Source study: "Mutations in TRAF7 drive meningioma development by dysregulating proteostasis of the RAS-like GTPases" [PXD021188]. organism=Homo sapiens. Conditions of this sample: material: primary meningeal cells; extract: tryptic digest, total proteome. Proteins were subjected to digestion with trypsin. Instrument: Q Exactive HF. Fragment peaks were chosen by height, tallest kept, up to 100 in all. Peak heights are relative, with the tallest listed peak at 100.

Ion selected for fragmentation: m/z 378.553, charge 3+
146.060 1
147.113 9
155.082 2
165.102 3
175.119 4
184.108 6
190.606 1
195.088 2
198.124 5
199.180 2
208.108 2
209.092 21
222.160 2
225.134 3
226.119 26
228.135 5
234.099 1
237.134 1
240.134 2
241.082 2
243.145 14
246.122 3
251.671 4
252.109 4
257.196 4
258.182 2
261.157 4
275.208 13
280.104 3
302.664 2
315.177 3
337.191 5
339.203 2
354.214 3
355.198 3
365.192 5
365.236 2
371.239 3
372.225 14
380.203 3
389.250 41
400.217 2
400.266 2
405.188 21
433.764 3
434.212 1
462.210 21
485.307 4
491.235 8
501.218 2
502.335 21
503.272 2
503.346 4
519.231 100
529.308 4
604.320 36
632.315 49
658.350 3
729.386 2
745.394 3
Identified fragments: y1 = 147.11; y2 = 275.21; y8²⁺ = 503.27; b3 = 462.21; b4 = 519.23; y2-H2O = 257.20; y2-NH3 = 258.18; b4-H2O = 501.22; a3 = 434.21; a4 = 491.24
Interpretation: KM(ox)WGVLQKK (toss-up, 55%); KM(ox)WGLVQKK (long shot, 25%)
Measured neutral mass: 1132.637 Da